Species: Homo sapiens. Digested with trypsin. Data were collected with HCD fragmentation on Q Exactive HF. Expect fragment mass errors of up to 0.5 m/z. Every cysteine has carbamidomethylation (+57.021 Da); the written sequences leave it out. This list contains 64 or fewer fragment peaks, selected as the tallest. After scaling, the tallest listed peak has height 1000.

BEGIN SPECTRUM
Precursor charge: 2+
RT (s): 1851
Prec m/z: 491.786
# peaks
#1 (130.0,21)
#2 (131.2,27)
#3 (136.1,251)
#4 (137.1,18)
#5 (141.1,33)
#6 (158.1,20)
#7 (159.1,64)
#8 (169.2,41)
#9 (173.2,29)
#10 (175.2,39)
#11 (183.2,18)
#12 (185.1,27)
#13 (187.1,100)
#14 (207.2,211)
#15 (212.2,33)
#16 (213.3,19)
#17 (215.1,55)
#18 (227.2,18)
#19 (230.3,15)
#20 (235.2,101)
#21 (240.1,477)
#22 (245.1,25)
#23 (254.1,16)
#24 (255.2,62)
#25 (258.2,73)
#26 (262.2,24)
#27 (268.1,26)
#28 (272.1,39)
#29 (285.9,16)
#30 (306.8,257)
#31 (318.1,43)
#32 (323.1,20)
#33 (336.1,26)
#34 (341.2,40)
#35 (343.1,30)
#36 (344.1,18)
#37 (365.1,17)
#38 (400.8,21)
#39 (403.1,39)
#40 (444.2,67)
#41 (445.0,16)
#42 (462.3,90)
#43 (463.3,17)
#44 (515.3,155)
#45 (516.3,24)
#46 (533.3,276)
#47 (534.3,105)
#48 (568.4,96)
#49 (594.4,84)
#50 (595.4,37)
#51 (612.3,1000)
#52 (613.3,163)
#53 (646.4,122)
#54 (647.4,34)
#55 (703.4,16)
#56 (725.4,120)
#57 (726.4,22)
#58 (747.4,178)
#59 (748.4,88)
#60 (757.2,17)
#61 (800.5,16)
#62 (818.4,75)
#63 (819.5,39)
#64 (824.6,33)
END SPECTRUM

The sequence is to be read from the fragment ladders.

For the precursor at m/z 491.786 in charge state 2+, the neutral mass is 981.557 Da.

y series read C-terminus first; origin at water plus a proton (19.018):
y1 175.2: +156.2 = R
y2 272.1: +96.9 = P
y4 444.2: +172.1 = a mass that would fit A + T, or D + G
y5 515.3: +71.1 = A
y6 612.3: +97.0 = P
y7 725.4: +113.1 = L/I
y8 824.6: +99.2 = V
What is left from the last y ion to MH+: 158.0 = a mass that would fit A + S, or G + T

The b ladder begins at 1.007 (a proton) and is read from the N-terminus:
b2 159.1: +158.1 = a mass that would fit A + S, or G + T
b3 258.2: +99.1 = V

Result: <158.1>VLPA<172.1>PR, incomplete where a mass is shown. Each L may be isoleucine.

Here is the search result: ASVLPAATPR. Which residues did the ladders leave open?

158.1 = AS (calculated 158.069)
172.1 = AT (calculated 172.085)
The peptide's calculated mass is 981.561 Da.

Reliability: very high, 99%
Explained peaks: y1 at 175.2, y2 at 272.1, y4 at 444.2, y5 at 515.3, y6 at 612.3, y6^2+ at 306.8, y7 at 725.4, y8 at 824.6, b2 at 159.1, b3 at 258.2, y2-NH3 at 255.2, y6-H2O at 594.4, b2-H2O at 141.1, b3-H2O at 240.1, a2 at 131.2, a4 at 343.1, y4 isotope at 445.0, y5 isotope at 516.3, y6 isotope at 613.3, y7 isotope at 726.4